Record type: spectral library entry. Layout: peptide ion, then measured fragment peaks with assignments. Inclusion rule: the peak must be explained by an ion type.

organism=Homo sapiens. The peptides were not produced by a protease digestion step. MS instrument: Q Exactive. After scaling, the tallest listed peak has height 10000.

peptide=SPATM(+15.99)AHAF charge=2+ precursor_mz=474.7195
764.34[10000] [y7]
157.10[9806] [a2]
861.39[9058] [y8]
166.09[8864] [y1]
120.08[7975] [imm(F)]
700.34[7530] [y7-CH4SO]
693.30[6860] [y6]
185.09[5510] [b2]
629.30[5115] [y6-CH4SO]
422.20[4061] [y8-H2O(2+)]
592.26[3825] [y5]
374.18[3561] [y3]
625.27[2564] [internal PATM(+15.99)AH]
209.10[2177] [internal AH]
141.10[2092] [internal PA-CO]
169.10[1978] [internal PA]
356.66[1850] [b7(2+)]
237.12[1529] [y2]
ID confidence: 0.99

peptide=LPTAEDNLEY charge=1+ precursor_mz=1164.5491
983.47[10000] [b9]
854.43[9190] [b8]
1146.53[7459] [precursor-H2O]
741.34[7255] [b7]
724.31[5932] [b7-NH3]
627.30[5276] [b6]
826.43[4296] [a8]
1051.47[3608] [y9]
512.27[3506] [b5]
837.40[3483] [b8-NH3]
514.22[3339] [internal PTAED]
966.44[3320] [b9-NH3]
965.45[2581] [b9-H2O]
211.14[2490] [b2]
723.33[2362] [b7-H2O]
399.19[2314] [internal PTAE]
472.20[2039] [internal EDNL]
835.34[1756] [y7-H2O]
383.23[1306] [b4]
ID confidence: 0.99

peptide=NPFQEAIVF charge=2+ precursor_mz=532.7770
687.31[10000] [b6]
166.09[6187] [y1]
800.39[2881] [b7]
616.27[2732] [b5]
265.15[2183] [y2]
573.27[2129] [internal PFQEA]
373.19[2063] [internal PFQ]
670.28[1948] [b6-NH3]
783.37[1688] [b7-NH3]
502.23[1575] [internal PFQE]
487.23[1190] [b4]
599.25[1173] [b5-NH3]
212.10[949] [b2]
359.17[830] [b3]
686.35[779] [internal PFQEAI]
329.15[752] [internal QEA]
659.31[731] [a6]
772.40[695] [a7]
476.22[641] [internal FQEA]
669.30[505] [b6-H2O]
341.16[474] [b3-H2O]
470.21[428] [b4-NH3]
276.13[399] [internal FQ]
258.11[359] [internal QE]
ID confidence: 0.99

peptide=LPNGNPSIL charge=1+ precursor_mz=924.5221
496.25[10000] [b5]
793.42[6869] [b8]
776.40[2888] [b8-NH3]
429.27[2805] [y4]
811.44[2679] [y8]
906.49[2617] [precursor-H2O]
479.23[1891] [b5-NH3]
383.17[1820] [internal PNGN]
775.41[1808] [b8-H2O]
680.34[1561] [b7]
468.26[1465] [a5]
132.10[1317] [y1]
662.34[1068] [b7-H2O]
765.43[1008] [a8]
593.31[982] [b6]
663.32[803] [b7-NH3]
211.14[747] [b2]
ID confidence: 0.98

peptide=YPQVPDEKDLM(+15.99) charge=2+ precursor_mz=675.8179
863.38[10000] [y7]
226.12[2449] [internal PQ]
325.19[1864] [internal PQV]
1187.56[1833] [y10]
389.18[1803] [b3]
698.33[1750] [internal PDEKDL]
962.46[1534] [y8]
488.25[1464] [b4]
460.26[997] [a4]
136.08[947] [imm(Y)]
166.05[917] [y1]
470.22[836] [internal PDEK]
585.25[831] [internal PDEKD]
233.13[773] [a2]
261.12[708] [b2]
651.30[705] [y5]
845.36[551] [y7-H2O]
228.13[499] [internal QV]
1073.50[476] [y9-NH3]
200.14[432] [internal QV-CO]
766.33[428] [y6]
1185.57[421] [b10]
1072.51[386] [b9]
342.13[326] [internal PDE]
215.14[256] [y2-CH4SO]
371.17[235] [b3-H2O]
279.14[228] [y2]
198.12[212] [internal PQ-CO]
ID confidence: 0.99